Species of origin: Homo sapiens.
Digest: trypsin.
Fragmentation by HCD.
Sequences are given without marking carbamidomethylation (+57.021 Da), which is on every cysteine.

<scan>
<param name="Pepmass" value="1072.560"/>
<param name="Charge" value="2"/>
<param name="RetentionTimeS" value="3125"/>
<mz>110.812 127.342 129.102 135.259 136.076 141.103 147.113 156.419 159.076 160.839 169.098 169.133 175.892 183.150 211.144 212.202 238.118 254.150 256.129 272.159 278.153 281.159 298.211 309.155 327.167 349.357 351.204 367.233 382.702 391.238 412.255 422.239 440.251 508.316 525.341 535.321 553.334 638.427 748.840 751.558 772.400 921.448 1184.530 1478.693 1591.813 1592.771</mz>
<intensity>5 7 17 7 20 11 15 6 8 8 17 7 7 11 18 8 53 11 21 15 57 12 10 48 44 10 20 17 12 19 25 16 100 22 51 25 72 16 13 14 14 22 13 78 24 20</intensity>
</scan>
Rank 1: LPASALLGEENKGFYYIMK
ID confidence: 0.90
Other candidates: none
Share of listed intensity explained: 72% | Cleavages seen: 8 of 18 | Protein match: Long-chain specific acyl-CoA dehydrogenase, mitochondrial (ACADL, P28330) | Protein positions: 268-286 | Taxon: Homo sapiens | Residues whose order the peaks leave open: L1-P2, A3-A5, G8-K12, G13-Y16
Annotation: y1-H2O = 129.102, immonium Y = 136.076, internal PA-CO = 141.103, y1 = 147.113, internal AS = 159.076, internal PA = 169.098, a2 = 183.150, b2 = 211.144, internal PAS-H2O = 238.118, internal SAL-H2O = 254.150, internal PAS = 256.129, internal SAL = 272.159, y2 = 278.153, internal ALL = 298.211, internal PASA = 327.167, b4-H2O = 351.204, y3 = 391.238, a5 = 412.255, b5-H2O = 422.239, b5 = 440.251, a6 = 525.341, b6-H2O = 535.321, b6 = 553.334, y7 = 921.448, y12 = 1478.693